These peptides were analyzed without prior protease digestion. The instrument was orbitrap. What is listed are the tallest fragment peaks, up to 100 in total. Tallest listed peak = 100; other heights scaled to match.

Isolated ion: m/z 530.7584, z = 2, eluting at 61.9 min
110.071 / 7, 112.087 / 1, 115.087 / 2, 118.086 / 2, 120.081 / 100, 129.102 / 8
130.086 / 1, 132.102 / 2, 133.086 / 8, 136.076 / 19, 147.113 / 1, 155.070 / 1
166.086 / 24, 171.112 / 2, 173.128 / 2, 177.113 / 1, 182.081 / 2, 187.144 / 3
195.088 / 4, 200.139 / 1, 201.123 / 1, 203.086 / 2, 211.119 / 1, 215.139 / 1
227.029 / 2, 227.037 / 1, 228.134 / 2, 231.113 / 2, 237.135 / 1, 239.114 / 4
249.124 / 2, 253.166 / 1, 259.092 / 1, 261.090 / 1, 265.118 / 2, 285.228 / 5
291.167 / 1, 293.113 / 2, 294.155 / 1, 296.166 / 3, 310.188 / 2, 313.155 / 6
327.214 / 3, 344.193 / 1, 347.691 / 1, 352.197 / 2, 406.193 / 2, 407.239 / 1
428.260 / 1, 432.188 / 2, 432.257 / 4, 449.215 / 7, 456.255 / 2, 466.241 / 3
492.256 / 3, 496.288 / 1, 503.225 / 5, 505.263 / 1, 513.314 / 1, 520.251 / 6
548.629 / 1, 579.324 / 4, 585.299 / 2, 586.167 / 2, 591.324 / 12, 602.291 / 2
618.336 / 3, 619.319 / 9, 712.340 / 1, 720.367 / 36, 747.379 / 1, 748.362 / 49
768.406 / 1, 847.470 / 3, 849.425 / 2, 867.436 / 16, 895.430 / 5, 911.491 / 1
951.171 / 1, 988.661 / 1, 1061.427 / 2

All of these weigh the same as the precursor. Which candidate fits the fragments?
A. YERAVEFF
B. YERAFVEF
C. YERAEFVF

Best fit: A
Count the b and y ions that match: 9 for A, 6 for B and 6 for C.

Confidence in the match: 99%
Labelled peaks: R-NH3 immonium (112.087) | F immonium (120.081) | Y immonium (136.076) | y1 (166.086) | AV internal (171.112) | a2 (265.118) | b2 (293.113) | y2 (313.155) | RAV internal (327.214) | b3-NH3 (432.188) | b3 (449.215) | ERAV internal (456.255) | a4 (492.256) | b4-NH3 (503.225) | b4 (520.251) | a5 (591.324) | b5-NH3 (602.291) | b5 (619.319) | a6 (720.367) | b6 (748.362) | y6 (768.406) | a7 (867.436) | b7 (895.430)